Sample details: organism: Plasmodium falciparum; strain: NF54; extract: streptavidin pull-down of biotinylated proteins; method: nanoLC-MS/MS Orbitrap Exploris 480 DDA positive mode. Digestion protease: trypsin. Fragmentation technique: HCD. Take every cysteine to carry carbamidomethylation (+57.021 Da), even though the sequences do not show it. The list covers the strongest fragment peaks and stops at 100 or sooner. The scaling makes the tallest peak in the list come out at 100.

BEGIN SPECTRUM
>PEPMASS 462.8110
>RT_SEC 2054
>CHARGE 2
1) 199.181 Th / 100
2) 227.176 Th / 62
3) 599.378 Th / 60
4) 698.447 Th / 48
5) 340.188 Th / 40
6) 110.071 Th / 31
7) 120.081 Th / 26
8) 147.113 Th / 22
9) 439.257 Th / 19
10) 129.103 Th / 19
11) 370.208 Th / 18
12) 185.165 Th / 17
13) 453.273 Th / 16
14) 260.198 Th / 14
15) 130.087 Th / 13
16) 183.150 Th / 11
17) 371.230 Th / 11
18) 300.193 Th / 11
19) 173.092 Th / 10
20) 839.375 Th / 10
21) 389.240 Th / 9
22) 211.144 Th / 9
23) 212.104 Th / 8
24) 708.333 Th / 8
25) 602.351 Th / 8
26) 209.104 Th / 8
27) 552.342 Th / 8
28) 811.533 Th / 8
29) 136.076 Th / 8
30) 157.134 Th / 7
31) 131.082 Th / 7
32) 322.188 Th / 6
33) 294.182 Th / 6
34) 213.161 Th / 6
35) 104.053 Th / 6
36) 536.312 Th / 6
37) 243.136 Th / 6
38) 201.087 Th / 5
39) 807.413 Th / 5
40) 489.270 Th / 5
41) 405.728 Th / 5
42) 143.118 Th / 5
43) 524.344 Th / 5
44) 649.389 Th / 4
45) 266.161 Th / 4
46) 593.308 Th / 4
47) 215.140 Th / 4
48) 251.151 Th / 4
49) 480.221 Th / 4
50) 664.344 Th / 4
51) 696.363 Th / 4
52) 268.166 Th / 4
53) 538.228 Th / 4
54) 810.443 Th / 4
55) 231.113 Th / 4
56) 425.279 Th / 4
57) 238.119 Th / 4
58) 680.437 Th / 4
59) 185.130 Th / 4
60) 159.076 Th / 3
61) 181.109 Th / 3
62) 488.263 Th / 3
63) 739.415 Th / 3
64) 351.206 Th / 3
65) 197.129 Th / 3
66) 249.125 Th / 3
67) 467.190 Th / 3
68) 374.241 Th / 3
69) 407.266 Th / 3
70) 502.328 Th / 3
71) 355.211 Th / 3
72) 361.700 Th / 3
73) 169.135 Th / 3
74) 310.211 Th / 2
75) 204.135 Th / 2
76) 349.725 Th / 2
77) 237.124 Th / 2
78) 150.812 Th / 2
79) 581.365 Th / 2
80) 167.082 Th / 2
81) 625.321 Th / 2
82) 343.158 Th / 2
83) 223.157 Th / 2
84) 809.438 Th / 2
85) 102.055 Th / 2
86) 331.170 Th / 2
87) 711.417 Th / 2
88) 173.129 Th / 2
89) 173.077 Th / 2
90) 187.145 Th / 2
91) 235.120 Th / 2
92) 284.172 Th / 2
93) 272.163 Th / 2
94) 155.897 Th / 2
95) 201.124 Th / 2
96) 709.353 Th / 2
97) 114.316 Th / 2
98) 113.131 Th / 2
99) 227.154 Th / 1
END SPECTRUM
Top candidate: IIVPIEIK, secure
Mods: none; Formula: C45H81N9O11; Theoretical neutral mass: 923.6056 Da; Error: +2.0 ppm; Intensity explained: 60%; Measured neutral mass: 923.607 Da; Residues whose order the peaks leave open: none
Interpreted peaks:
| m/z | ion |
|---|---|
| 199.181 | a2 |
| 227.176 | b2 |
| 599.378 | y5 |
| 698.447 | y6 |
| 340.188 | int(PIE) |
| 147.113 | y1 |
| 439.257 | int(VPIE) |
| 129.103 | y1-H2O |
| 185.165 | int(IV-CO) |
| 453.273 | int(PIEI) |
| 260.198 | y2 |
| 130.087 | y1-NH3 |
| 183.150 | int(PI-CO) |
| 371.230 | y3-H2O |
| 300.193 | y5 2+ |
| 389.240 | y3 |
| 211.144 | int(PI) |
| 811.533 | y7 |
| 213.161 | int(IV) |
| 243.136 | int(IE) |
| 215.140 | int(IE-CO) |
| 680.437 | y6-H2O |
| 197.129 | int(VP) |
| 502.328 | y4 |
| 169.135 | int(VP-CO) |
| 310.211 | int(IVP) |
| 349.725 | y6 2+ |
| 581.365 | y5-H2O |
| 102.055 | E immonium |